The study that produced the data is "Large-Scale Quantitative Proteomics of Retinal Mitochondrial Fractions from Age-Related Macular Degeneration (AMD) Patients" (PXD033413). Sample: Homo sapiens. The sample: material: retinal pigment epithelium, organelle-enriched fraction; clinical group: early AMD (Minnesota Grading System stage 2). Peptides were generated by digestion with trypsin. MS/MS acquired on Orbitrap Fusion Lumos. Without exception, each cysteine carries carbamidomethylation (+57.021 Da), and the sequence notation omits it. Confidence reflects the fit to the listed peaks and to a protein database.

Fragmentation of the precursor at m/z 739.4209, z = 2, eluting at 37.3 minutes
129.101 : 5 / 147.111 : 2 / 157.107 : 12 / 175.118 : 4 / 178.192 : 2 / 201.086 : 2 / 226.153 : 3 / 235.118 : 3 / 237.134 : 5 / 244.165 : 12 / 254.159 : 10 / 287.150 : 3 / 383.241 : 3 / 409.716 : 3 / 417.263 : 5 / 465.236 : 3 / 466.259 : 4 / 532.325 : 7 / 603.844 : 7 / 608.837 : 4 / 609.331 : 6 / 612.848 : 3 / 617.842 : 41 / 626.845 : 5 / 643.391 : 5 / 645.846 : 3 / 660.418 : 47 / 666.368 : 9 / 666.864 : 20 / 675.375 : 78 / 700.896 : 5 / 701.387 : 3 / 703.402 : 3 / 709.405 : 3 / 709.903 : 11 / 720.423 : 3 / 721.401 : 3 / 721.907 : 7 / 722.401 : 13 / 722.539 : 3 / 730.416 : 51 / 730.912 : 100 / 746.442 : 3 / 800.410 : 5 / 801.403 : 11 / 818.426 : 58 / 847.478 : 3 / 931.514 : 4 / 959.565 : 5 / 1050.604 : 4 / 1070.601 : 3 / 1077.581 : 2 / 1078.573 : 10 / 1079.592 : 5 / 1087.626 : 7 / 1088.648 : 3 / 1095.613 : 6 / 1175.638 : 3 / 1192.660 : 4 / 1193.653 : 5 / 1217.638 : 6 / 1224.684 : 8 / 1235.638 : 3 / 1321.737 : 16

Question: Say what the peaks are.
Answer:
147.111,y1
244.165,y2
660.418,y5
959.565,y8
1087.626,y9
1224.684,y10
612.848,y10++
1321.737,y11
254.159,b2
703.402,b6
818.426,b7
409.716,b7++
931.514,b8
466.259,b8++
1078.573,b9
617.842,b10++
666.368,b11++
129.101,y1-H2O
226.153,y2-H2O
383.241,y3-NH3
643.391,y5-NH3
1070.601,y9-NH3
603.844,y10-H2O++
237.134,b2-NH3
800.410,b7-H2O
801.403,b7-NH3
608.837,b10-H2O++
609.331,b10-NH3++
730.416,parent-H2O++
730.912,parent-NH3++
235.118,internal PH
417.263,internal LFR

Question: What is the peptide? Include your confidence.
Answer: RPHQIADLFRPK
Confidence: confident
Runners-up: n/a

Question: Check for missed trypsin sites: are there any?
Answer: There are none.

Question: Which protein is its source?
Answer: Mitochondrial amidoxime-reducing component 1 (MTARC1, Q5VT66), residues 191 to 202.

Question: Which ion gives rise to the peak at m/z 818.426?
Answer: Ion b7 is the peak at m/z 818.426: the first 7 residues (RPHQIAD), charge 1+.

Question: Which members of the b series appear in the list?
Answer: b2, b6, b7, b8, b9, b10 and b11.